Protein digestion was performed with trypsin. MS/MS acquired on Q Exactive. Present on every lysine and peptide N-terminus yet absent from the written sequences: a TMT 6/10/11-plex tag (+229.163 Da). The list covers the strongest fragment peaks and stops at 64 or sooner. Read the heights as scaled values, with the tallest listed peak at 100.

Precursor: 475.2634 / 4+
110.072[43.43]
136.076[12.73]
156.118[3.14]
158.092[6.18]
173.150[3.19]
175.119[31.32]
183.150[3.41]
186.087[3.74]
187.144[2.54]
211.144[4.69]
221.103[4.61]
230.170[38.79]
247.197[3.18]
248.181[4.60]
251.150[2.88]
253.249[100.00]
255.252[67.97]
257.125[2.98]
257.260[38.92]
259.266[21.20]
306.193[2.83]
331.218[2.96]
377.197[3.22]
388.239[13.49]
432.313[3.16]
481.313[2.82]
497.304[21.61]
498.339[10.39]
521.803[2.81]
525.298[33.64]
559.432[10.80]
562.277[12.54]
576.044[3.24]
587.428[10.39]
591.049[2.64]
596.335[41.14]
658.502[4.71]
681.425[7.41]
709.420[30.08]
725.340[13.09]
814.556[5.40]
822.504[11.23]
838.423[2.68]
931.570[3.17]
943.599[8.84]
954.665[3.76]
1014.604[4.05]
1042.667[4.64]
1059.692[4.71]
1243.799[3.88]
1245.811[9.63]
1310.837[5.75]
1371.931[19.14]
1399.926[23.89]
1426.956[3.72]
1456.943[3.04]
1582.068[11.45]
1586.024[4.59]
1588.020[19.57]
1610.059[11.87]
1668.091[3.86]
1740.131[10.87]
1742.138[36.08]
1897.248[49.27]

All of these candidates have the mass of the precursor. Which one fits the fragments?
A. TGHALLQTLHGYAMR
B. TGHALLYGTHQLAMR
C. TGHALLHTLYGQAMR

(C)
A count of matched b and y ions gives 8 for A, 9 for B and 11 for C.

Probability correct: 0.99
Matched peaks: Imm-H (110.072), Imm-Y (136.076), y1-17 (158.092), y1 (175.119), tag ion (230.170), internal GQA (257.125), b1 (331.218), y3 (377.197), b2 (388.239), a3 (497.304), b8-18(2+) (521.803), b3 (525.298), y5 (562.277), b4 (596.335), a5 (681.425), b5 (709.420), y6 (725.340), b6 (822.504), y7 (838.423)
Probable co-eluting peptide: KVQEVKPLIR (4+, m/z 475.07): y4 (498.339), b3 (814.556), b4 (943.599), y6 (954.665), b5 (1042.667), y9 (1310.837), b6 (1399.926), b8 (1610.059)